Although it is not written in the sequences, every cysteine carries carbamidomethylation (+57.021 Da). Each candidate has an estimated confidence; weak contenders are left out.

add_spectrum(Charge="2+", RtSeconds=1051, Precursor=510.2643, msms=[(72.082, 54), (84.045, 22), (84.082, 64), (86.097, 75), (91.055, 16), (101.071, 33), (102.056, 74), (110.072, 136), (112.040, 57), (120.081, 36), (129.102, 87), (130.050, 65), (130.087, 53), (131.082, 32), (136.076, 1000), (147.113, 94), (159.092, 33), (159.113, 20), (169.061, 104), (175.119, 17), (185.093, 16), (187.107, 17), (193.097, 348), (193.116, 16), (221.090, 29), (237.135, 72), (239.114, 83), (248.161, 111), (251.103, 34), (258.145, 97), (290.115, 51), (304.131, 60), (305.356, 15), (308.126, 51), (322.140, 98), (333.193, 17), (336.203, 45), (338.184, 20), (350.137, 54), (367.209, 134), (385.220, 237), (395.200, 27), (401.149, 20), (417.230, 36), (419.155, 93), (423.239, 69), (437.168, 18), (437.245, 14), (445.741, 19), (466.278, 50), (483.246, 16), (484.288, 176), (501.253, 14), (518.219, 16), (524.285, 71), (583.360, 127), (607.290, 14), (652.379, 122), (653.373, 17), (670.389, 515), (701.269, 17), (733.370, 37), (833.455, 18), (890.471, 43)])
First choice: [+42.0106]-SGYSVVHTK
Match confidence: almost certain, 99%
Competing matches: n/a
Elemental formula: C45H70N12O15
Precursor error: +5.6 ppm
Explained intensity: 85%
Backbone bonds with an ion: 8 of 8
Taxon: Verticillium dahliae
Precursor neutral mass: 1018.514 Da
Stretches of unproven order: none
Ions assigned: 72.082 imm(V) | 84.082 imm(K-NH3) | 102.056 a1 | 110.072 imm(H) | 129.102 y1-H2O | 130.050 b1 | 130.087 y1-NH3 | 136.076 imm(Y) | 147.113 y1 | 159.113 internal SV-CO | 169.061 b2-H2O | 187.107 internal SV | 193.097 internal GY-CO | 221.090 internal GY | 237.135 internal VH | 239.114 internal HT | 248.161 y2 | 251.103 internal YS | 290.115 internal GYS-H2O | 308.126 internal GYS | 322.140 a3 | 336.203 internal VVH | 338.184 internal VHT | 350.137 b3 | 367.209 y3-H2O | 385.220 y3 | 417.230 y7²⁺ | 419.155 b4-H2O | 423.239 internal SVVH | 437.168 b4 | 445.741 y8²⁺ | 466.278 y4-H2O | 484.288 y4 | 501.253 parent-H2O²⁺ | 583.360 y5 | 652.379 y6-H2O | 670.389 y6 | 833.455 y7 | 890.471 y8

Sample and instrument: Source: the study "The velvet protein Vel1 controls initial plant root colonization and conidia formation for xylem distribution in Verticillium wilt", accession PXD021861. The sample comes from Verticillium dahliae JR2. Sample conditions: strain: JR2; material: vegetative mycelium; medium: potato dextrose medium; time: 72 h growth; extract: GFP-Trap affinity pull-down eluate. The digest was prepared with trypsin. These are HCD spectra acquired on Q Exactive HF.